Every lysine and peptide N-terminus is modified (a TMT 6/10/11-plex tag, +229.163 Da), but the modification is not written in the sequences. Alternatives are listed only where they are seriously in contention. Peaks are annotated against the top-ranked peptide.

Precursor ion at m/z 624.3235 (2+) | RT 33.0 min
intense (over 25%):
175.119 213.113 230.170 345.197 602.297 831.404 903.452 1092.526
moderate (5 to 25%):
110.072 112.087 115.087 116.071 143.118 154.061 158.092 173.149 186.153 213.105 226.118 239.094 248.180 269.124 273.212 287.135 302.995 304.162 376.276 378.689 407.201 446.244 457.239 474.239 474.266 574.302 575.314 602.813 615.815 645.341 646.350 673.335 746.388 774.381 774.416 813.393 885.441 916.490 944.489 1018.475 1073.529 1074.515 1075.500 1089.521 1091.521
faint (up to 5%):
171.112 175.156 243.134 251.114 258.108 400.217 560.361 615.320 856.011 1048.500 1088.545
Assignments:
- immonium R-NH3, 112.087
- y_1-NH3, 158.092
- y_1, 175.119
- tag ion, 230.170
- b_1, 345.197
- b_2, 446.244
- p-H2O++, 615.320
- p-NH3++, 615.815
- b_5, 774.416
- y_8-H2O, 885.441
- y_8, 903.452
- b_8, 1073.529
Peptide: DTISQSPDR [very high]
Modified residues: only the fixed ones; Elemental formula: C48[13C]4H87N14[15N]O20; Theoretical neutral mass: 1246.6356 Da; Precursor error: -2.6 ppm; Bonds covered: 4 of 8; From protein: RPGR interacting protein 1 (RPGRIP1, F6ZPU0); Location: 413-421; Species: Equus caballus

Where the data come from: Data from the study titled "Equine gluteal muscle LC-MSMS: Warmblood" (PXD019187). Species of origin: Equus caballus. Experimental condition: strain: Warmblood; material: gluteus medius muscle; mixed groups: myofibrillar myopathy and control horses in one TMT10 set; extract: RIPA buffer protein extract, tryptic peptides. The proteins had been digested by trypsin. Spectra were acquired on Q Exactive HF.